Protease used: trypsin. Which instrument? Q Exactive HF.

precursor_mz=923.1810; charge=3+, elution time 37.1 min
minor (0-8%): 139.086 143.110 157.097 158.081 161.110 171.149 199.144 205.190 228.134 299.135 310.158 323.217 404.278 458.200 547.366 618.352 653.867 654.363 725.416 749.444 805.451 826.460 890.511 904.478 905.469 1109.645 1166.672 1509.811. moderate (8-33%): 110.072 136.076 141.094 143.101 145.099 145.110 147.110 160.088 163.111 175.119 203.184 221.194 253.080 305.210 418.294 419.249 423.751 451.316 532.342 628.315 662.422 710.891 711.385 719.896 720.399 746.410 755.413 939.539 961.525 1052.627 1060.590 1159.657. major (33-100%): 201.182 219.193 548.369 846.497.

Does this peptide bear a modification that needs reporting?
Yes, namely an iTRAQ 8-plex tag on K2 and an iTRAQ 8-plex tag on K22.

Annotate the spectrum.
y1 451.32, y2 548.37, y3 662.42, y4 749.44, y5 846.50, y5^2 423.75, y6 961.53, y7 1060.59, y8 1159.66, b3 725.42, b4 826.46, b5 939.54, b6 1052.63, b7 1109.65, b8 1166.67, b12^2 719.90, b13 1509.81, b13^2 755.41, b9-18^2 618.35, b10-18^2 653.87, b10-17^2 654.36, b12-18^2 710.89, b12-17^2 711.39, b13-18^2 746.41, internal-VV-28 171.15, internal-VV 199.14, internal-LGG 228.13, internal-PSN 299.14, Y immonium 136.08, intact tag 305.21, b12^2 iso1 720.40

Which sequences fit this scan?
- YK[iTRAQ8plex]ETLLGGSAGGAVVVDPSNPK[iTRAQ8plex]	high